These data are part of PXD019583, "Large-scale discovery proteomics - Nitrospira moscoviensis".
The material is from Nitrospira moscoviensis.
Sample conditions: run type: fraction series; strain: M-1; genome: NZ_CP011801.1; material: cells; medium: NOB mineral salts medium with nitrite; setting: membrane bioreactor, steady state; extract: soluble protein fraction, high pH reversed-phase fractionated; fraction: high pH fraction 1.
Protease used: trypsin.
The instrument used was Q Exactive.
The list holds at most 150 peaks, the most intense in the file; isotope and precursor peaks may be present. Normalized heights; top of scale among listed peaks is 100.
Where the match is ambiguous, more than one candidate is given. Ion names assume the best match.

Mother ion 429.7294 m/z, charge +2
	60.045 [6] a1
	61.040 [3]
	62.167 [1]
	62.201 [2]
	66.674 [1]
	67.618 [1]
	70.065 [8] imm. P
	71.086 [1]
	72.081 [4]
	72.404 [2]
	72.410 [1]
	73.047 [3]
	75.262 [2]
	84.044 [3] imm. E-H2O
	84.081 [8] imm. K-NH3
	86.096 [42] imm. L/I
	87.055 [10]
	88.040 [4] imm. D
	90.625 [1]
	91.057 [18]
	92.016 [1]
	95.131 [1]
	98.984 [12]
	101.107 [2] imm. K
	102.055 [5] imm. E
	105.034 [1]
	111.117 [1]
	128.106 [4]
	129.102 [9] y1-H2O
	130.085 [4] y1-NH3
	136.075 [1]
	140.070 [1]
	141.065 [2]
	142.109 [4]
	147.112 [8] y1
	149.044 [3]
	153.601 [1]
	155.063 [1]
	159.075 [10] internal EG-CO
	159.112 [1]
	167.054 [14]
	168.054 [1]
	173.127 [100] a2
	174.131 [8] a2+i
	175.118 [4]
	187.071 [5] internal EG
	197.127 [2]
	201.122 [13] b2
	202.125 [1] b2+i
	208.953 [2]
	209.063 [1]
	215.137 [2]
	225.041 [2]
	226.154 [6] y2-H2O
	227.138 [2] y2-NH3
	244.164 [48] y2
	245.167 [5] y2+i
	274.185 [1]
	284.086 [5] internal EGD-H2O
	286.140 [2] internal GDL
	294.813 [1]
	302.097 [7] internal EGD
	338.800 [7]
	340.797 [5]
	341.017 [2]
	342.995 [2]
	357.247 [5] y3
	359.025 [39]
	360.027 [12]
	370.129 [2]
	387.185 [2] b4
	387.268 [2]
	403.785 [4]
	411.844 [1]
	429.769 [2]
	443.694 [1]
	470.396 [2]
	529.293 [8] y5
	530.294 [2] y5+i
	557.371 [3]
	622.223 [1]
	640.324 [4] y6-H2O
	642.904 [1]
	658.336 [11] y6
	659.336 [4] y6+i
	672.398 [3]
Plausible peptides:
1. SLEGDLPK (firm, 99%)
Mass error: -6.1 ppm
Organism: Nitrospira moscoviensis
Measured neutral mass: 857.444 Da
Order not shown by the fragments: S1-L2